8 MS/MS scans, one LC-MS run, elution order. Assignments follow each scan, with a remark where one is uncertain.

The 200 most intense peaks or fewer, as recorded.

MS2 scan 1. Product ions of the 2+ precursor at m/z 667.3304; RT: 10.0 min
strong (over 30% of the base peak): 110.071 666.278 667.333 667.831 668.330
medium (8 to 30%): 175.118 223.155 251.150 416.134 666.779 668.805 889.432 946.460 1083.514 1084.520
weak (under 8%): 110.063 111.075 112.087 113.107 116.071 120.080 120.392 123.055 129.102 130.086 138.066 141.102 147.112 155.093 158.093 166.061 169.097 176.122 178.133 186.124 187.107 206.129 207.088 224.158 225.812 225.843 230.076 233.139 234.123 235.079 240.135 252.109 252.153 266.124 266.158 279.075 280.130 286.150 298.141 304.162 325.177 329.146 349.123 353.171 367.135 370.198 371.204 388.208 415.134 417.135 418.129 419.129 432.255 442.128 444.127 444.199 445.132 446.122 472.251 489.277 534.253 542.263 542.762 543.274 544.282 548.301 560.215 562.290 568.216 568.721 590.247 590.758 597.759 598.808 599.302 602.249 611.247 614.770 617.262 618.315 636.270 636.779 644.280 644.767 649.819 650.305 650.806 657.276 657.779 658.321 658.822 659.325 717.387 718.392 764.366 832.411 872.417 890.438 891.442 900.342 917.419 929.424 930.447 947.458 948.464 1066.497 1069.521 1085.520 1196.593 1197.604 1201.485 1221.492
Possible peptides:
* HLHNDVEK[Carbamidomethyl]ER | 75%
Ion assignments: imm(H) (110.071) | imm(H) isotope (111.075) | imm(R-NH3) (112.087) | y1-NH3 (158.093) | y1 (175.118) | y1 isotope (176.122) | a2 (223.155) | a2 isotope (224.158) | int. ND (230.076) | b2-H2O (233.139) | b2 (251.150) | int. HN (252.109) | b2 isotope (252.153) | y2-H2O (286.150) | y2 (304.162) | int. NDV (329.146) | int. HND (367.135) | b3-H2O (370.198) | b3-H2O isotope (371.204) | b3 (388.208) | y3-NH3 (472.251) | y3 (489.277) | y8^2 (542.263) | y8^2 isotope (542.762) | int. VEK[Carbamidomethyl]E (543.274) | int. VEK[Carbamidomethyl]E isotope (544.282) | y9^2 (598.808) | y4 (618.315) | precursor-H2O^2 (658.321) | precursor-NH3^2 (658.822) | precursor-NH3^2 isotope (659.325) | precursor^2 (667.333) | precursor^2 isotope (667.831) | precursor^2 2nd isotope (668.330) | y5 (717.387) | y5 isotope (718.392) | y6 (832.411) | y7-NH3 (929.424) | y7 (946.460) | y7 isotope (947.458) | y7 2nd isotope (948.464) | y8-NH3 (1066.497) | y8 (1083.514) | y8 isotope (1084.520) | y8 2nd isotope (1085.520) | y9 (1196.593) | y9 isotope (1197.604)

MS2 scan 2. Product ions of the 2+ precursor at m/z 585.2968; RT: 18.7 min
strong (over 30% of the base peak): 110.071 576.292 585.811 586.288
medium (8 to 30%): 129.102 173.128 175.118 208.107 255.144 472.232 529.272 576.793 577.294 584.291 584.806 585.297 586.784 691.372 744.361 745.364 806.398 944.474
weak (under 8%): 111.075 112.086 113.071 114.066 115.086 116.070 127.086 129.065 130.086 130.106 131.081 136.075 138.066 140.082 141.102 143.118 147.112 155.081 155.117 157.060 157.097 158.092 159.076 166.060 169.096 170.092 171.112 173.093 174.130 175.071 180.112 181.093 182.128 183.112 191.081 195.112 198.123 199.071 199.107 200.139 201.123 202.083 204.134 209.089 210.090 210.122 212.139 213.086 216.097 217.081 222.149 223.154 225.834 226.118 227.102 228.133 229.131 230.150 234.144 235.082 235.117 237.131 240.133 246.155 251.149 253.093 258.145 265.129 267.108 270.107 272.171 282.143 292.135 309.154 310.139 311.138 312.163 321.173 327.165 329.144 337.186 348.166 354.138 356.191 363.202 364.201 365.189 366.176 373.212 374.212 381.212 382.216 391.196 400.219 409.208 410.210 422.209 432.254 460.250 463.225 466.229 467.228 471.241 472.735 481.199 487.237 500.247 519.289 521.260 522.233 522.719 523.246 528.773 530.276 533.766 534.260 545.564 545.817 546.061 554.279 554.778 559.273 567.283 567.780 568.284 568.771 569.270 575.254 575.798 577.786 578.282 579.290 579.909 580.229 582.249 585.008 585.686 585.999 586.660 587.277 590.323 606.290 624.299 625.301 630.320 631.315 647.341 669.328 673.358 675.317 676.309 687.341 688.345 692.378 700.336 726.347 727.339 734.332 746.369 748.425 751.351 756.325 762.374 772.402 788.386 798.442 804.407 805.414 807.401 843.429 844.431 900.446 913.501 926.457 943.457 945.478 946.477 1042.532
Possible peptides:
* QPTVGGTS[Dehydrated]STPR | 85%
Molecular formula: C48H80N16O18
Error: -3.9 ppm
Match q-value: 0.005
Residues the ladder does not order: Q1-P2, S9-T10
Ion assignments: imm(R-NH3) (112.086) | int. S[Dehydrated]S-CO (129.065) | int. VG-CO (129.102) | int. VG-CO isotope (130.106) | int. GT-CO (131.081) | int. S[Dehydrated]S (157.060) | int. VG (157.097) | y1-NH3 (158.092) | int. GT (159.076) | int. PT-CO (171.112) | int. TV-CO (173.128) | int. TV-CO isotope (174.130) | y1 (175.118) | int. TV-H2O (183.112) | a2 (198.123) | int. PT (199.107) | int. TV (201.123) | b2-H2O (208.107) | b2-NH3 (209.089) | int. GGT (216.097) | b2 (226.118) | int. TVG-H2O (240.133) | y2-NH3 (255.144) | int. TVG (258.145) | y2 (272.171) | b3-H2O (309.154) | b3-NH3 (310.139) | b3 (327.165) | y3-NH3 (356.191) | b4-NH3 (409.208) | b4-NH3 isotope (410.210) | y4 (460.250) | b5-NH3 (466.229) | b5-NH3 isotope (467.228) | b6-NH3 (523.246) | y5 (529.272) | y5 isotope (530.276) | precursor-H2O^2 (576.292) | precursor-H2O^2 isotope (576.793) | precursor-H2O^2 2nd isotope (577.294) | precursor^2 (585.297) | b7-NH3 (624.299) | b7-NH3 isotope (625.301) | y6 (630.320) | y7-H2O (669.328) | y7 (687.341) | y7 isotope (688.345) | y8-H2O (726.347) | y8-NH3 (727.339) | y8 (744.361) | y8 isotope (745.364) | y8 2nd isotope (746.369) | y9 (843.429) | y9 isotope (844.431) | y10 (944.474) | y10 isotope (945.478) | y10 2nd isotope (946.477)

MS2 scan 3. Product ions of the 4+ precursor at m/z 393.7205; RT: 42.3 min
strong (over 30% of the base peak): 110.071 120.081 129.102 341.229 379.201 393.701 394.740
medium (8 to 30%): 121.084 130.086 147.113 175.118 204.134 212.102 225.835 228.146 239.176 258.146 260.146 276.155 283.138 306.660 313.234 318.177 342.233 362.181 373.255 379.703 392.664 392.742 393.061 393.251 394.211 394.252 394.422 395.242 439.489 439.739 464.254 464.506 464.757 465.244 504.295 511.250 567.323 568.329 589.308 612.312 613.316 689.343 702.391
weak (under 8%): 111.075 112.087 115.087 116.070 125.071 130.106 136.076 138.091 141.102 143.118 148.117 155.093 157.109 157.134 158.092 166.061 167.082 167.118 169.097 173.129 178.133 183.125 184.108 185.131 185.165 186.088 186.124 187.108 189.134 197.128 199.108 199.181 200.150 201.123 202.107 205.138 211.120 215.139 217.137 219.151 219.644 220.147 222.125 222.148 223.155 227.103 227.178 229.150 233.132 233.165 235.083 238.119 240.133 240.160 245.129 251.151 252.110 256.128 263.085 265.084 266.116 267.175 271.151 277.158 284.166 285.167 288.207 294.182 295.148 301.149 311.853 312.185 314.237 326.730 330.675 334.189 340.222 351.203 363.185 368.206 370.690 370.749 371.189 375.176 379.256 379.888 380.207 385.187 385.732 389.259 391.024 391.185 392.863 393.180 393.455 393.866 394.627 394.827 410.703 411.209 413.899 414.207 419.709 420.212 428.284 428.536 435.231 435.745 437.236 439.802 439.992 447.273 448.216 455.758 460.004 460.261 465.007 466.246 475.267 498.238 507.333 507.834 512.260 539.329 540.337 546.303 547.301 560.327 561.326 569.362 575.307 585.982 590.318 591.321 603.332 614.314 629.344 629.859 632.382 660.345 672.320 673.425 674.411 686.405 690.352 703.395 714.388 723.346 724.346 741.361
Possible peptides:
* [Glu->pyro-Glu]-ELHINLIPNKQDR | 75%
Ion assignments: imm(H) (110.071) | imm(H) isotope (111.075) | imm(R-NH3) (112.087) | y1-H2O (157.109) | y1-NH3 (158.092) | y1 (175.118) | a2 (197.128) | y5^2 (330.675) | a3 (334.189) | b3 (362.181) | b3 isotope (363.185) | y6-NH3^2 (370.690) | y6-NH3^2 isotope (371.189) | y6^2 (379.201) | y6^2 isotope (379.703) | y6^2 2nd isotope (380.207) | y7^2 (435.745) | a4 (447.273) | b4 (475.267) | y4 (546.303) | y4 isotope (547.301) | b5 (589.308) | y5 (660.345) | b6 (702.391) | b6 isotope (703.395)

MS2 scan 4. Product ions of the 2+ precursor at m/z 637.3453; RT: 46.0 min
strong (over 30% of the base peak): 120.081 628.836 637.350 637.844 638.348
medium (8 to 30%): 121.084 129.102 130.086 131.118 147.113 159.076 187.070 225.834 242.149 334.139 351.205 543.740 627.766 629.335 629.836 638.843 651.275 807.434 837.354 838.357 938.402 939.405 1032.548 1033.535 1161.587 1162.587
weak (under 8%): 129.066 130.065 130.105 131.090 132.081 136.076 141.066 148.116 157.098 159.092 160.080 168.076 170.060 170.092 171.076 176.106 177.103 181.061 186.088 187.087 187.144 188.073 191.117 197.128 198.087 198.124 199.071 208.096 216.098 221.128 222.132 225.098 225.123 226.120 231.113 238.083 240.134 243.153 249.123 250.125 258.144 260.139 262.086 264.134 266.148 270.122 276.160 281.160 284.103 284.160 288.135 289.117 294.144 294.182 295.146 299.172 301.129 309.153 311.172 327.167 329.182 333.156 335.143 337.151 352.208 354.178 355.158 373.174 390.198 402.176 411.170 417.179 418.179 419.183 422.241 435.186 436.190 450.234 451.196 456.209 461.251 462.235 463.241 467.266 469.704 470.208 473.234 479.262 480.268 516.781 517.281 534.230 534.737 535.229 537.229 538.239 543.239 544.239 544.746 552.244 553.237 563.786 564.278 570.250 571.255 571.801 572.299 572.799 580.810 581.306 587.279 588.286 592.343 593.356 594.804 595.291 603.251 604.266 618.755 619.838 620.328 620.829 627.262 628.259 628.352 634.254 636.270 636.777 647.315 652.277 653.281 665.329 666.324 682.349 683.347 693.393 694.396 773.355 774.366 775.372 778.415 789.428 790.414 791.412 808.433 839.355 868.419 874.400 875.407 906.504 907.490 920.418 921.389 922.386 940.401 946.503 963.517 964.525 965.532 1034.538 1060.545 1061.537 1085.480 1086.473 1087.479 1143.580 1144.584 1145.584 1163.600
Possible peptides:
* LQS[Dehydrated]GVNTLQGFK | 90%
Molecular formula: C57H92N16O17
Error: -5.2 ppm
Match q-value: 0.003
Residues the ladder does not order: none
Ion assignments: imm(F) (120.081) | imm(F) isotope (121.084) | y1-H2O (129.102) | y1-NH3 (130.086) | y1-H2O isotope (130.105) | y1-NH3 isotope (131.090) | y1 (147.113) | y1 isotope (148.116) | int. GV (157.098) | int. QS[Dehydrated]-CO (170.092) | int. QG (186.088) | int. QS[Dehydrated] (198.087) | int. NT (216.098) | b2-NH3 (225.123) | int. S[Dehydrated]GV (226.120) | b2 (242.149) | b2 isotope (243.153) | b3-NH3 (294.144) | y2 (294.182) | b3-NH3 isotope (295.146) | int. LQG (299.172) | b3 (311.172) | int. NTL (329.182) | int. QGF (333.156) | y3 (351.205) | y3 isotope (352.208) | int. QS[Dehydrated]GV (354.178) | b5-NH3 (450.234) | y4-H2O (461.251) | y4-NH3 (462.235) | y4-NH3 isotope (463.241) | b5 (467.266) | y4 (479.262) | y4 isotope (480.268) | y10^2 (516.781) | y10^2 isotope (517.281) | b6-NH3 (564.278) | y11-H2O^2 (571.801) | y11-H2O^2 isotope (572.299) | y11-H2O^2 2nd isotope (572.799) | y11^2 (580.810) | y11^2 isotope (581.306) | y5 (592.343) | precursor-H2O^2 (628.352) | precursor-NH3^2 (628.836) | precursor-NH3^2 isotope (629.335) | precursor-NH3^2 2nd isotope (629.836) | precursor^2 (637.350) | b7-NH3 (665.329) | b7 (682.349) | y6 (693.393) | y6 isotope (694.396) | b8-NH3 (778.415) | y7-H2O (789.428) | y7-NH3 (790.414) | y7-NH3 isotope (791.412) | y7 (807.434) | y7 isotope (808.433) | y8 (906.504) | y9-NH3 (946.503) | y9 (963.517) | y9 isotope (964.525) | y9 2nd isotope (965.532) | y10 (1032.548) | y11-NH3 (1143.580) | y11-NH3 isotope (1144.584) | y11-NH3 2nd isotope (1145.584)

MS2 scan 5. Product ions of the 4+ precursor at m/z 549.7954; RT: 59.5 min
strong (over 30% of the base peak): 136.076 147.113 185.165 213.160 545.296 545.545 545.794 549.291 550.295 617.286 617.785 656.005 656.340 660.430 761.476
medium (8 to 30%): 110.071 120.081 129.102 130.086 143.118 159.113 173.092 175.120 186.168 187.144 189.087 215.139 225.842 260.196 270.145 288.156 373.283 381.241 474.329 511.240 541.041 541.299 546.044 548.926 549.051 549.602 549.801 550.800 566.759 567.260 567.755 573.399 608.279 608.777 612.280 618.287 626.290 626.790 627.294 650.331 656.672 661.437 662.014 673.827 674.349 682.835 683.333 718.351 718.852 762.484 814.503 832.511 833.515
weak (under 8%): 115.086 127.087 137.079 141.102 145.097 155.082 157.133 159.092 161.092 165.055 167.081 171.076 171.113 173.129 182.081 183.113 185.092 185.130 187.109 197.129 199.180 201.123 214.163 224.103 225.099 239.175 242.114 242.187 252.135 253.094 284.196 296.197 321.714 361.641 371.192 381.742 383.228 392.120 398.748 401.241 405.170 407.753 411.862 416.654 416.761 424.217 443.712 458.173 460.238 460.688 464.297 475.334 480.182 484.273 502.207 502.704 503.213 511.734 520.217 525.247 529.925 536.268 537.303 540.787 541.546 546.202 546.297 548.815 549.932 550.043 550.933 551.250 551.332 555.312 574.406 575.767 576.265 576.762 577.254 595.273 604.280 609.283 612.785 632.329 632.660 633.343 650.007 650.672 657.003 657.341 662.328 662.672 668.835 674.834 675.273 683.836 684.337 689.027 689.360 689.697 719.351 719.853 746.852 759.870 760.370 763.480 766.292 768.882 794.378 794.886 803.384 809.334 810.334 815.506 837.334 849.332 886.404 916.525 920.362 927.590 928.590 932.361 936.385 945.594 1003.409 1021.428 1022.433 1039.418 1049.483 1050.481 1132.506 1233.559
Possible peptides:
* IVASSHD[Dehydrated]HGYTTLATSVTLLK | 30%
* IVAS[Dehydrated]SHDHGYTTLATSVTLLK | 25%
* IVASS[Dehydrated]HDHGYTTLATSVTLLK | 25%
The peaks do not settle the modification site.
Ion assignments for the first candidate: imm(H) (110.071) | y1-H2O (129.102) | y1-NH3 (130.086) | imm(Y) (136.076) | imm(Y) isotope (137.079) | int. VA-CO (143.118) | int. AT-CO (145.097) | y1 (147.113) | int. AT-H2O (155.082) | int. LA-CO (157.133) | int. SV-CO (159.113) | int. TS-CO (161.092) | int. TS-H2O (171.076) | int. VA (171.113) | int. AT (173.092) | int. VT-CO (173.129) | int. VT-H2O (183.113) | int. LA (185.130) | a2 (185.165) | a2 isotope (186.168) | int. SV (187.109) | y3^2 (187.144) | int. TS (189.087) | int. TL-H2O (197.129) | int. VT (201.123) | b2 (213.160) | b2 isotope (214.163) | int. TL (215.139) | int. SH (225.099) | y2-H2O (242.187) | y2 (260.196) | int. TSV-H2O (270.145) | b3 (284.196) | int. TSV (288.156) | y6-H2O^2 (321.714) | y3 (373.283) | y7^2 (381.241) | y7^2 isotope (381.742) | int. SVTL (401.241) | y8-H2O^2 (407.753) | y8^2 (416.761) | b9^2 (443.712) | y9-H2O^2 (464.297) | y4 (474.329) | y4 isotope (475.334) | b10^2 (525.247) | precursor-H2O^4 (545.296) | precursor-NH3^4 (545.545) | precursor-NH3^4 isotope (545.794) | precursor-NH3^4 2nd isotope (546.044) | precursor-NH3^4 3rd isotope (546.297) | b11-H2O^2 (566.759) | b11-H2O^2 isotope (567.260) | y5 (573.399) | y5 isotope (574.406) | b11^2 (575.767) | b11^2 isotope (576.265) | b11^2 2nd isotope (576.762) | b12-H2O^2 (617.286) | b12-H2O^2 isotope (617.785) | b12-H2O^2 2nd isotope (618.287) | b12^2 (626.290) | b12^2 isotope (626.790) | b12^2 2nd isotope (627.294) | y6 (660.430) | y6 isotope (661.437) | y19^3 (662.014) | b13-H2O^2 (673.827) | b13^2 (682.835) | b13^2 isotope (683.333) | b13^2 2nd isotope (683.836) | b13^2 3rd isotope (684.337) | b14^2 (718.351) | b14^2 isotope (718.852) | b14^2 2nd isotope (719.351) | b14^2 3rd isotope (719.853) | b15-H2O^2 (759.870) | b15-H2O^2 isotope (760.370) | y7 (761.476) | y7 isotope (762.484) | b15^2 (768.882) | b16-H2O^2 (803.384) | y8-H2O (814.503) | y8-H2O isotope (815.506) | y8 (832.511) | y8 isotope (833.515) | b9 (886.404) | y9-H2O (927.590) | y9-H2O isotope (928.590) | y9 (945.594) | b10 (1049.483) | b10 isotope (1050.481) | b11-H2O (1132.506) | b12-H2O (1233.559)

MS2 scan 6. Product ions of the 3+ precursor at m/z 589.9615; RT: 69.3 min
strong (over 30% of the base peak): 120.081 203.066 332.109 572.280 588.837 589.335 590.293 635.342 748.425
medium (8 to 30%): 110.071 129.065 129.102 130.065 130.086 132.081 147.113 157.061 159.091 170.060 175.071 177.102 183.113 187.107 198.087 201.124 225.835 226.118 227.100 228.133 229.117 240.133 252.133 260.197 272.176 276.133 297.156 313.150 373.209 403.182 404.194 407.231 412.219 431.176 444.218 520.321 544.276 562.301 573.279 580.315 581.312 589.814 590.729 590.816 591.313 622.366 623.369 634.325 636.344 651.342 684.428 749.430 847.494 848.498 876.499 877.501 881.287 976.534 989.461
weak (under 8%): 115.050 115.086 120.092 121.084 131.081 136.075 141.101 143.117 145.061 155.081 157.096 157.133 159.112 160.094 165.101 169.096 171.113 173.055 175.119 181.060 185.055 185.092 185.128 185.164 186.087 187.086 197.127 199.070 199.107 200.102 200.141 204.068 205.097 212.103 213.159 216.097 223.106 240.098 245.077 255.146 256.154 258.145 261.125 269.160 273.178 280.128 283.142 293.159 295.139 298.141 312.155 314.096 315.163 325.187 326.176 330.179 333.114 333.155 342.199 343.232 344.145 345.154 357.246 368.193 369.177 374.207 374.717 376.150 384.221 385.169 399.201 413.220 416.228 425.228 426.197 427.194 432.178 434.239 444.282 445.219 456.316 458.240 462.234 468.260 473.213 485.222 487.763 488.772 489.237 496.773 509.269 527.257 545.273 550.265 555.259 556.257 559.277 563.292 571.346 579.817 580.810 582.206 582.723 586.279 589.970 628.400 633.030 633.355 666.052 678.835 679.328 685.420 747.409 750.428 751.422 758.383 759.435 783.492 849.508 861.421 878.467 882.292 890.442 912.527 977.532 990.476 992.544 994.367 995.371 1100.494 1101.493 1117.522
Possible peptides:
* SPQVPAAQ[Ammonia-loss]QMLNFPEK | 35%
* SPQVPAAQQ[Ammonia-loss]MLNFPEK | 35%
The peaks do not settle the modification site.
Ion assignments for the first candidate: imm(F) (120.081) | imm(F) isotope (121.084) | y1-H2O (129.102) | y1-NH3 (130.086) | y1 (147.113) | a2 (157.096) | b2 (185.092) | y3^2 (187.107) | int. PAA (240.133) | y4-NH3^2 (252.133) | y2-H2O (258.145) | b3-H2O (295.139) | b3 (313.150) | int. PQV (325.187) | y3 (373.209) | y6^2 (374.207) | b4 (412.219) | b4 isotope (413.220) | b5 (509.269) | y9-H2O^2 (550.265) | y9^2 (559.277) | b6-H2O (562.301) | b6-NH3 (563.292) | b6 (580.315) | y10-NH3^2 (586.279) | y5 (634.325) | b7 (651.342) | y12^2 (678.835) | y6 (747.409) | y7-NH3 (861.421) | b9 (890.442) | y8-NH3 (989.461) | y9-NH3 (1100.494) | y9-NH3 isotope (1101.493) | y9 (1117.522)

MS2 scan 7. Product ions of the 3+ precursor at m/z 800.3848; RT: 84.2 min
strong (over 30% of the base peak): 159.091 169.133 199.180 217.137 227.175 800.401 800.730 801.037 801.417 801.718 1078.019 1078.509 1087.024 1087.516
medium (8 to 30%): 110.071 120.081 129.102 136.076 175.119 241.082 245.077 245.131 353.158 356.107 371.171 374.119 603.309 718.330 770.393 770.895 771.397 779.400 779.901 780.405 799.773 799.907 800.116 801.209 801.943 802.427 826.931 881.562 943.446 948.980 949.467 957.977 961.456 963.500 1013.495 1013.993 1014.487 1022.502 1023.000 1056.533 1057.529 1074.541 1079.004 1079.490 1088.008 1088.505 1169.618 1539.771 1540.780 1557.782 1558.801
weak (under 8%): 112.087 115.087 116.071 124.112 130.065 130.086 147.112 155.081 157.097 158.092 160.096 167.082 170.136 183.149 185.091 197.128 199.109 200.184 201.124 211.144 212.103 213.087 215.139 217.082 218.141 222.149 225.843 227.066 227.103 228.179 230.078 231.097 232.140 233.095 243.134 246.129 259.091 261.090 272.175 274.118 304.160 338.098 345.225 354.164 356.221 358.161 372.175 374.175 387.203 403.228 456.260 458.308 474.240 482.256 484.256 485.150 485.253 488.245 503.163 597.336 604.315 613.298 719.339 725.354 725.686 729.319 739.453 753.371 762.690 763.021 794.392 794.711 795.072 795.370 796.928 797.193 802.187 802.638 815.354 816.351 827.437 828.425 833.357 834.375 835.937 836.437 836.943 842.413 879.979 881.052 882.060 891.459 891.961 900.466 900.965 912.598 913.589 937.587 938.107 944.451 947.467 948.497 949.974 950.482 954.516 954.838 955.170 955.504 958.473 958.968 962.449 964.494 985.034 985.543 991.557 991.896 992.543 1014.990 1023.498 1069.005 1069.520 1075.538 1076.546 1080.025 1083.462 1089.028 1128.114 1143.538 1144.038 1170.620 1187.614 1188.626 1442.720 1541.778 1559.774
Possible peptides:
* LMEE[Dehydrated]DELPSWIIKDDAEVER | 30%
* LMEEDELPS[Dehydrated]WIIKDDAEVER | 20%
* LMEED[Dehydrated]ELPSWIIKDDAEVER | 20%
* LMEEDE[Dehydrated]LPSWIIKDDAEVER | 10%
The peaks do not settle the modification site.
Ion assignments for the first candidate: imm(R-NH3) (112.087) | int. PS-CO (157.097) | y1-NH3 (158.092) | imm(W) (159.091) | imm(W) isotope (160.096) | int. PS-H2O (167.082) | y1 (175.119) | int. LP-CO (183.149) | int. PS (185.091) | int. II-CO (199.180) | int. II-CO isotope (200.184) | int. LP (211.144) | int. EE[Dehydrated]-CO (213.087) | int. EL-CO (215.139) | int. DE-CO (217.082) | a2 (217.137) | a2 isotope (218.141) | int. E[Dehydrated]D (227.066) | int. II (227.175) | int. II isotope (228.179) | int. ME-CO (233.095) | int. EE[Dehydrated] (241.082) | int. EL (243.134) | int. DE (245.077) | b2 (245.131) | int. ME (261.090) | int. SW (274.118) | y2 (304.160) | int. EE[Dehydrated]D-H2O (338.098) | int. PSW-H2O (353.158) | int. PSW-H2O isotope (354.164) | int. EE[Dehydrated]D (356.107) | int. DEL (358.161) | int. PSW (371.171) | int. PSW isotope (372.175) | b3 (374.175) | int. SWI (387.203) | y3 (403.228) | int. LPSW (484.256) | int. EE[Dehydrated]DE (485.150) | int. PSWII (597.336) | y5 (603.309) | y5 isotope (604.315) | y6 (718.330) | y6 isotope (719.339) | y19^3 (762.690) | y19^3 isotope (763.021) | y13-H2O^2 (770.393) | y13-H2O^2 isotope (770.895) | y13-H2O^2 2nd isotope (771.397) | y13^2 (779.400) | y13^2 isotope (779.901) | y13^2 2nd isotope (780.405) | precursor-H2O^3 (794.392) | precursor-NH3^3 (794.711) | y7-H2O (815.354) | y7-H2O isotope (816.351) | y14-H2O^2 (826.931) | y14-H2O^2 isotope (827.437) | y7 (833.357) | y14^2 (835.937) | y14^2 isotope (836.437) | y14^2 2nd isotope (836.943) | y15-H2O^2 (891.459) | y15-H2O^2 isotope (891.961) | y15^2 (900.466) | y15^2 isotope (900.965) | y8-H2O (943.446) | y8-H2O isotope (944.451) | y16-H2O^2 (948.980) | y16-NH3^2 (949.467) | y16-NH3^2 isotope (949.974) | y16-NH3^2 2nd isotope (950.482) | y16^2 (957.977) | y16^2 isotope (958.473) | y16^2 2nd isotope (958.968) | y8 (961.456) | y17^2 (1013.495) | y17^2 isotope (1013.993) | y17^2 2nd isotope (1014.487) | y17^2 3rd isotope (1014.990) | y9-H2O (1056.533) | y9-H2O isotope (1057.529) | y18-H2O^2 (1069.005) | y18-NH3^2 (1069.520) | y9 (1074.541) | y9 isotope (1075.538) | y9 2nd isotope (1076.546) | y18^2 (1078.019) | y19^2 (1143.538) | y19^2 isotope (1144.038) | y10-H2O (1169.618) | y10-H2O isotope (1170.620) | y10 (1187.614) | y10 isotope (1188.626) | y12-H2O (1442.720) | y13-H2O (1539.771) | y13-H2O isotope (1540.780) | y13-H2O 2nd isotope (1541.778) | y13 (1557.782)

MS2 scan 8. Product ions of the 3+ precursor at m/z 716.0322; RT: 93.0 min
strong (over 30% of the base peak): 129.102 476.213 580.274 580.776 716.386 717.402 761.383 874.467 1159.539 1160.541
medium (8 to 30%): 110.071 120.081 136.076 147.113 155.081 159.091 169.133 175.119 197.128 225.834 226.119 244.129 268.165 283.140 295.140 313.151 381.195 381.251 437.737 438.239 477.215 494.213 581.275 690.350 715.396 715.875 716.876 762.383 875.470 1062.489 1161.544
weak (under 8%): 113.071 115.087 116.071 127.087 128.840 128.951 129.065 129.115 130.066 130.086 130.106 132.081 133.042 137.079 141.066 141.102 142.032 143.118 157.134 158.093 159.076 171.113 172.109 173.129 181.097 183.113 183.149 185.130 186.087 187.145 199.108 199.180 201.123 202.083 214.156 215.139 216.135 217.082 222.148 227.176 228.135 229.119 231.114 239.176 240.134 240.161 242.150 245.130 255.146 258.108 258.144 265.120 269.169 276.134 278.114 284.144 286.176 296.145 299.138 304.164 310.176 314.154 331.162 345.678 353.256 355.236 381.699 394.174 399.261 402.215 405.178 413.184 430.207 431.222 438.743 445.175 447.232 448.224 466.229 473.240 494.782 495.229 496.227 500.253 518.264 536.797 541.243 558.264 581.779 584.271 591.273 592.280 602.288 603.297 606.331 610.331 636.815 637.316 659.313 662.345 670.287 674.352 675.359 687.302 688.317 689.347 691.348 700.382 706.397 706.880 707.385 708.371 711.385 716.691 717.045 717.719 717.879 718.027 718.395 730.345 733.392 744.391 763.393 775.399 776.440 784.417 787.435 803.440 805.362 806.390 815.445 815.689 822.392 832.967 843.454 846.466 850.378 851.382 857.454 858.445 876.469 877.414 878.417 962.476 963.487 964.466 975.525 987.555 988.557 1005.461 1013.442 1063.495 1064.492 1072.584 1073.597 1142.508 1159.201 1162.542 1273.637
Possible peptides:
* [Carbamidomethyl]-VSSYPVALIPGQFQEYYK | 75%
Ion assignments: imm(F) (120.081) | int. PG-CO (127.087) | a1 (129.102) | y1-NH3 (130.086) | imm(Y) (136.076) | imm(Y) isotope (137.079) | int. VA-CO (143.118) | y1 (147.113) | int. PG (155.081) | int. AL-CO (157.134) | int. GQ-CO (158.093) | int. PV-CO (169.133) | int. VA (171.113) | int. AL (185.130) | int. GQ (186.087) | int. PV (197.128) | int. LI-CO (199.180) | a2 (216.135) | b2-H2O (226.119) | int. LI (227.176) | b2 (244.129) | b2 isotope (245.130) | int. QE (258.108) | int. PVA (268.165) | int. PVA isotope (269.169) | int. QF (276.134) | int. PGQ (283.140) | int. PGQ isotope (284.144) | y2 (310.176) | b3-H2O (313.151) | b3-H2O isotope (314.154) | b3 (331.162) | int. PVAL (381.251) | int. FQE (405.178) | y6-H2O^2 (430.207) | y3 (473.240) | b4-H2O (476.213) | b4-H2O isotope (477.215) | int. PGQFQ (558.264) | y9^2 (580.274) | y9^2 isotope (580.776) | y9^2 2nd isotope (581.275) | y9^2 3rd isotope (581.779) | y4-H2O (584.271) | b5 (591.273) | b5 isotope (592.280) | y4 (602.288) | y4 isotope (603.297) | y10^2 (636.815) | y10^2 isotope (637.316) | b6 (690.350) | b6 isotope (691.348) | y5 (730.345) | a7 (733.392) | b7 (761.383) | b7 isotope (762.383) | b7 2nd isotope (763.393) | b8 (874.467) | b8 isotope (875.470) | b8 2nd isotope (876.469) | y6 (877.414) | y6 isotope (878.417) | b9 (987.555) | b9 isotope (988.557) | y7 (1005.461) | y8 (1062.489) | y8 isotope (1063.495) | y8 2nd isotope (1064.492) | y9-NH3 (1142.508) | y9 (1159.539) | y9 isotope (1160.541) | y9 2nd isotope (1161.544) | y9 3rd isotope (1162.542)

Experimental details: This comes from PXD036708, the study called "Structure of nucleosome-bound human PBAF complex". Sample origin: Homo sapiens. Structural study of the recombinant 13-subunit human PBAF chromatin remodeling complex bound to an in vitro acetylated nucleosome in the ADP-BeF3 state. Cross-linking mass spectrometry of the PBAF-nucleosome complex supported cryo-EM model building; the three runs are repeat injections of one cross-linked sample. Recorded for this sample: strain: Expi293F; material: purified recombinant PBAF complex bound to acetylated nucleosome; treatment: DSS cross-linking with ADP-BeF3. Proteins were cut into peptides with trypsin. Fragment spectra were generated by HCD and measured on Q Exactive.